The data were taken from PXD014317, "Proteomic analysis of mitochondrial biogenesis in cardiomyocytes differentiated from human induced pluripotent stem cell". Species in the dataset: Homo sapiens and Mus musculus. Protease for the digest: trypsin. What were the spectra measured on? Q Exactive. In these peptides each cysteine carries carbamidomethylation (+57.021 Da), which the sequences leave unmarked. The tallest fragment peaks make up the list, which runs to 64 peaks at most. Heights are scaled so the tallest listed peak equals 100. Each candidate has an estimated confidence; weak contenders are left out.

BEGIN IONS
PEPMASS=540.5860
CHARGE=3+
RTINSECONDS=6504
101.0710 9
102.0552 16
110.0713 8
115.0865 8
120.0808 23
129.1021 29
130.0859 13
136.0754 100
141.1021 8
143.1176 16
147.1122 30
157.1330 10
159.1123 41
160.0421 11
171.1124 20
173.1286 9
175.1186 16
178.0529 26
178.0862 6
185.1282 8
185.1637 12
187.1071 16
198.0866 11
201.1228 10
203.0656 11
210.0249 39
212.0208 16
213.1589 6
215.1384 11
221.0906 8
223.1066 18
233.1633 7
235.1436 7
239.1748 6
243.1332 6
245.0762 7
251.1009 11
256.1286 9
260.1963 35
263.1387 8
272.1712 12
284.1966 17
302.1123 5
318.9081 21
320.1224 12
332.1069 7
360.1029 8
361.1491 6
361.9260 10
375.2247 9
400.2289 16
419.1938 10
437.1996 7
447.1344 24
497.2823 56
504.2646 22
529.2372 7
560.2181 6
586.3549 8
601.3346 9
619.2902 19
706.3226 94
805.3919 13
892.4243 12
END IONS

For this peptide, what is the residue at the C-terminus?
K, that is, lysine.

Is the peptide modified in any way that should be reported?
No modifications to list.

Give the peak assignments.
147.1122 is y1, 260.1963 is y2, 375.2247 is y3, 504.2646 is y4, 619.2902 is y5, 706.3226 is y6, 805.3919 is y7, 892.4243 is y8, 251.1009 is b2, 437.1996 is b4, 129.1021 is y1-18, 130.0859 is y1-17, 320.1224 is b3-18, 419.1938 is b4-18, 223.1066 is a2, 332.1069 is internal SDE, 360.1029 is internal DED, 447.1344 is internal SDED, 102.0552 is imm(E), 136.0754 is imm(Y)

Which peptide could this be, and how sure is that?
YSSVYGASVSDEDLK
Match confidence: confident

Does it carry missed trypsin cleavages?
No missed cleavages.